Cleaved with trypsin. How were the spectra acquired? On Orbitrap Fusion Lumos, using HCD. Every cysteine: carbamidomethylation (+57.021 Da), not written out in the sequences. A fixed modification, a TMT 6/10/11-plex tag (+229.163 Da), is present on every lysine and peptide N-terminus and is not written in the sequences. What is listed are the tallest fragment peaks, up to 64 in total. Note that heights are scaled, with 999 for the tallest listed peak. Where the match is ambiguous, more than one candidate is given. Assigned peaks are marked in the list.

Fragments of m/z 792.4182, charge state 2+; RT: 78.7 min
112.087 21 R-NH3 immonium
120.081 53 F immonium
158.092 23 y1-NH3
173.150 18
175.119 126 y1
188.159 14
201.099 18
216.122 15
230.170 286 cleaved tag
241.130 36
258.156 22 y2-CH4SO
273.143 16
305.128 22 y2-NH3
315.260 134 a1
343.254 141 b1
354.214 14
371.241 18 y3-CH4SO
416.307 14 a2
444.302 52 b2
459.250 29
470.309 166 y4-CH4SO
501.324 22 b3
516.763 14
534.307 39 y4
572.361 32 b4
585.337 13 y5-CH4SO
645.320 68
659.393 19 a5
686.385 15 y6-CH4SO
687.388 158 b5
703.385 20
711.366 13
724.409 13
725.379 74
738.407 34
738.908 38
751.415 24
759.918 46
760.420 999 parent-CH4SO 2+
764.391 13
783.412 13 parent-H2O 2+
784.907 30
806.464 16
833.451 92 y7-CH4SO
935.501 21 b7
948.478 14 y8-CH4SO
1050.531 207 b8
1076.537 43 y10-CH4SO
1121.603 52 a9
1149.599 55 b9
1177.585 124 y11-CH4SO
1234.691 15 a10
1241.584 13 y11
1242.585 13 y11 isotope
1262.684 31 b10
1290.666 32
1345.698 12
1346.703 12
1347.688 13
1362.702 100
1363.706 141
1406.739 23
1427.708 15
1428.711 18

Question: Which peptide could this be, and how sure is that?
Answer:
#1 ITGADFTDVLM[+15.9949]R	0.99